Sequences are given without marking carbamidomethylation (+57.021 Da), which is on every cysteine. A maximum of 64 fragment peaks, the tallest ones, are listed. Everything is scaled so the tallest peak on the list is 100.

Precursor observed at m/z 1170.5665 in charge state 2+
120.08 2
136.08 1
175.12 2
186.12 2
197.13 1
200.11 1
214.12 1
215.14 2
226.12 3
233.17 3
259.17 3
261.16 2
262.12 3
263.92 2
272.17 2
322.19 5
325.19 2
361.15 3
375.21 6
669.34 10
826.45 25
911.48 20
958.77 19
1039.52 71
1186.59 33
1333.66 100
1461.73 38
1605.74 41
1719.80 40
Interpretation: LFNVM[+15.9949]NGSQFFGALEFAEFR 99%
Modifications: oxidation on M5 | Elemental formula: C109H154N26O30S | Precursor mass error: +6.0 ppm | Matched intensity: 86% | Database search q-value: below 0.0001 | Source protein: Rhoptry neck protein RON3 (BN1205_064400, V4YW47) | Protein positions: 1217-1236 | Taxon: Toxoplasma gondii | Observed mass: 2339.118 Da | Stretches of unproven order: L1-F2, V4-M5, G7-S8, G12-A13, L14-E15, F16-E18
Ion assignments:
immonium F	120.08
y1	175.12
internal NV-CO	186.12
internal NV	214.12
a2	233.17
b2	261.16
internal FN	262.12
y2	322.19
internal NVM[+15.9949]	361.15
b3	375.21
y5	669.34
y7	911.48
y9	1039.52
y10	1186.59
y11	1333.66
y12	1461.73
y14	1605.74
y15	1719.80

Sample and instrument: The study covers Homo sapiens and Toxoplasma gondii RH. Digestion of the proteins employed trypsin. Spectra from Q Exactive HF.